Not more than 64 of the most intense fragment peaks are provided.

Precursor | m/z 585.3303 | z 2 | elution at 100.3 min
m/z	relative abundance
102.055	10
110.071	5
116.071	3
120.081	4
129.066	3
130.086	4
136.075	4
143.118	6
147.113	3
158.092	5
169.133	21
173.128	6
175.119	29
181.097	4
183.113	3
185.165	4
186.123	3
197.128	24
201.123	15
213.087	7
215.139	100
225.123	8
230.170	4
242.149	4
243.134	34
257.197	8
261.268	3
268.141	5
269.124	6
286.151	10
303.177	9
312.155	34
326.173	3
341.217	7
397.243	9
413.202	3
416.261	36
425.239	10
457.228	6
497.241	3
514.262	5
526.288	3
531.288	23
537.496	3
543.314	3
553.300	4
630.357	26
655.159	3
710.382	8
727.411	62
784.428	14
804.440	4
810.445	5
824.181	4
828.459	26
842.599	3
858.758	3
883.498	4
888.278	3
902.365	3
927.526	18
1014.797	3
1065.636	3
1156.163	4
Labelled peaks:
a2: 215.139
y6: 727.411
y3: 416.261
PVD internal: 312.155
b2: 243.134
y1: 175.119
y7: 828.459
y5: 630.357
PV internal: 197.128
y4: 531.288
PV-CO internal: 169.133
y8: 927.526
VT internal: 201.123
y2-NH3: 286.151
a1: 102.055
b4-H2O: 425.239
VTPV internal: 397.243
y2: 303.177
b2-H2O: 225.123
y6-NH3: 710.382
VT-CO internal: 173.128
y1-NH3: 158.092
y7-H2O: 810.445
y4-NH3: 514.262
PVDLQ internal: 553.300
LQ internal: 242.149
VT-H2O internal: 183.113
TPVD internal: 413.202
Suggested sequence: ELVTPVDLQR, very strong, 99%
Chemical formula: C51H88N14O17 | Monoisotopic mass: 1168.6452 Da | Explained intensity: 78% | Precursor neutral mass: 1168.646 Da | Residues the ladder does not order: E1-L2

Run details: In terms of species, the sample is from Mytilus galloprovincialis. Mediterranean mussels were challenged with waterborne Vibrio splendidus for 24 hours and hemolymph proteomes were compared with unchallenged controls. Hemocytes and serum were analysed separately, each as a TMT 10-plex of 5 control and 5 infected pools, fractionated into 8 high-pH fractions. The peptides result from digestion with trypsin. Instrument = LTQ Orbitrap Elite.